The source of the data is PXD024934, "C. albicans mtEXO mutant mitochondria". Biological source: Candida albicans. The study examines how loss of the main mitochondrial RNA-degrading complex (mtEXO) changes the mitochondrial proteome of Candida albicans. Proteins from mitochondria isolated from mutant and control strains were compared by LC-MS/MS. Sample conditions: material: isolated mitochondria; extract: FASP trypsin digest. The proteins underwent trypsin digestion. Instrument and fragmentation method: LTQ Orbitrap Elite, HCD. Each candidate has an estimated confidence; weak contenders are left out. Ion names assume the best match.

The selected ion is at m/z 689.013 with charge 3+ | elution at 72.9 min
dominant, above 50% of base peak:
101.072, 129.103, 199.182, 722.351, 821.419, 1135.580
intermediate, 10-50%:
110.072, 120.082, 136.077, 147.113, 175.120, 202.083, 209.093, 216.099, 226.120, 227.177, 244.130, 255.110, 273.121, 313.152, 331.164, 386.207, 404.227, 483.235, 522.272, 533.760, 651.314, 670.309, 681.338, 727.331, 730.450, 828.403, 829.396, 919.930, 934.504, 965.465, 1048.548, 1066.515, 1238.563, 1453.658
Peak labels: 175.120 y1; 404.227 y3; 681.338 y5; 828.403 y6; 965.465 y7; 483.235 y7^2+; 1066.515 y8; 533.760 y8^2+; 1238.563 y10; 670.309 y11^2+; 1453.658 y12; 727.331 y12^2+; 919.930 y16^2+; 651.314 y17^3+; 227.177 b2; 199.182 a2; 216.099 int SQ; 255.110 int GSQ-18; 273.121 int GSQ; 386.207 int LGSQ; 101.072 Q immonium; 110.072 H immonium; 120.082 F immonium; 136.077 Y immonium
Candidates, best first:
1) ILGSQINTGN[Deamidated]THFNYTQR 0.98
Matched intensity: 55%; Bonds covered: 11 of 17; Protein's organism: Candida albicans; Residues whose order the peaks leave open: G3-I6, G9-N10, N14-Y15, T16-Q17